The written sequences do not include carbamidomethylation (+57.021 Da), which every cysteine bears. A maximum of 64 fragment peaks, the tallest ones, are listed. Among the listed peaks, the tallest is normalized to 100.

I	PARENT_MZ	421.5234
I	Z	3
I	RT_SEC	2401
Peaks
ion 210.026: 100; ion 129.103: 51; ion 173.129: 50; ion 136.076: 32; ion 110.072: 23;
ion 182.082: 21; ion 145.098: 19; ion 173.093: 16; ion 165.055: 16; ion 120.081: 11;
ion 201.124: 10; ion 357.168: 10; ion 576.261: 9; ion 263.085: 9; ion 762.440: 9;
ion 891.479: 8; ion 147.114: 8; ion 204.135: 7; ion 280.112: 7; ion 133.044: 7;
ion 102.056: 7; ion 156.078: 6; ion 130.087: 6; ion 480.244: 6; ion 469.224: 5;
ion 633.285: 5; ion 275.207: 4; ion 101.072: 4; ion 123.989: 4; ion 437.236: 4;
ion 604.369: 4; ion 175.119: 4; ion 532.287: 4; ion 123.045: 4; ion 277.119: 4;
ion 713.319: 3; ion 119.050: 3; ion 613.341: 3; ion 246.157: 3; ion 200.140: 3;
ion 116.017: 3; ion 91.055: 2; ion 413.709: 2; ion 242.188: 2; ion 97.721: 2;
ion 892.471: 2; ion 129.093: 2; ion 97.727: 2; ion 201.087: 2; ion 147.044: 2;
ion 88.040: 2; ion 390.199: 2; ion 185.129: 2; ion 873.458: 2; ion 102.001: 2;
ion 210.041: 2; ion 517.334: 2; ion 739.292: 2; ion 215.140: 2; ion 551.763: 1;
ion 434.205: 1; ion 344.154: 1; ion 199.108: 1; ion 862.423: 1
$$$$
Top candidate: CFEIHGEGEGK (strong)
PTMs: only the fixed ones
Formula: C53H79N15O19S
Calculated monoisotopic mass: 1261.5397 Da
Mass error: +6.8 ppm
Explained intensity: 29%
Cleavages seen: 7 of 10
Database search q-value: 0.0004
Species: Nematostella vectensis
Residues the ladder does not order: F2-E3, G6-E7, G8-E9
Ion assignments: imm E = 102.056; imm H = 110.072; imm F = 120.081; y1-H2O = 129.103; y1-NH3 = 130.087; a1 = 133.044; y1 = 147.114; y2 = 204.135; a2 = 280.112; b5^2 = 344.154; y7^2 = 357.168; y4 = 390.199; y8^2 = 413.709; y9-H2O^2 = 469.224; y10^2 = 551.763; y6 = 576.261; y7 = 713.319

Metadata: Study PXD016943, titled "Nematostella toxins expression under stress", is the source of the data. organism=Nematostella vectensis. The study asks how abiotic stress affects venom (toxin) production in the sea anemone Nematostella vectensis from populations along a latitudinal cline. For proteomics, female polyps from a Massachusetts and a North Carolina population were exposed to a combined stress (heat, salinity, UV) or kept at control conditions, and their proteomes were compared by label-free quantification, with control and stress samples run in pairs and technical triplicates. Experimental condition: material: whole polyps (3 females pooled); strain: North Carolina population; treatment: control (20 °C, normal conditions). The protein sample was treated with trypsin for digestion. MS2 spectra: HCD, acquired on Q Exactive.